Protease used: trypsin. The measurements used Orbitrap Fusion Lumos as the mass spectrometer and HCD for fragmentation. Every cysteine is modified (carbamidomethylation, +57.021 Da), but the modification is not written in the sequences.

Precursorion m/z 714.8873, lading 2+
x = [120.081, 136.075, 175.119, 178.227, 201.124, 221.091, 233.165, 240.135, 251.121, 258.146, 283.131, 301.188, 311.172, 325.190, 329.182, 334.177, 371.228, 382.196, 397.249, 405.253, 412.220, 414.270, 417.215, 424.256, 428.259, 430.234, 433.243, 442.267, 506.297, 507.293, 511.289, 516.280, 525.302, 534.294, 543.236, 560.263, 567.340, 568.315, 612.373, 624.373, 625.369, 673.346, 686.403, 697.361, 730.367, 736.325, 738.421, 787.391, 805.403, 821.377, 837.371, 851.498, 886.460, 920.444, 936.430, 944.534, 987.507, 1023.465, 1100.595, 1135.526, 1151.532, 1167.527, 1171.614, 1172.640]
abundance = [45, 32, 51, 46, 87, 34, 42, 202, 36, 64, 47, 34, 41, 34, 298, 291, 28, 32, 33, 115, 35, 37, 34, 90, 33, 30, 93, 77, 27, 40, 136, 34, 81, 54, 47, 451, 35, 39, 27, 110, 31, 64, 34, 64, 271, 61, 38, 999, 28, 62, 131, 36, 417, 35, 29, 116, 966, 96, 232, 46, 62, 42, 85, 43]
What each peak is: 175.119 (y1 +R); 560.263 (y4 +PCQ); 673.346 (y5 +L); 730.367 (y6 +G); 787.391 (y7 +G); 886.460 (y8 +V); 987.507 (y9 +T); 1100.595 (y10 +I); 258.146 (b3 +GTV); 329.182 (b4 +A); 442.267 (b5 +I); 543.236 (y4-NH3); 240.135 (b3-H2O); 311.172 (b4-H2O); 424.256 (b5-H2O); 525.302 (b6-H2O); 624.373 (b7-H2O); 738.421 (b9-H2O); 851.498 (b10-H2O); 301.188 (a4); 414.270 (a5); 201.124 (int TV); 325.190 (int GGLP); 371.228 (int ITVG)
Best hit: GTVAITVGGLPCQR
Match probability: 0.99
Lower-ranked matches: -
PTMs: only the fixed ones
Chemical formula: C60H105N19O19S
Calculated monoisotopic mass: 1427.7555 Da
Observed mass: 1427.760 Da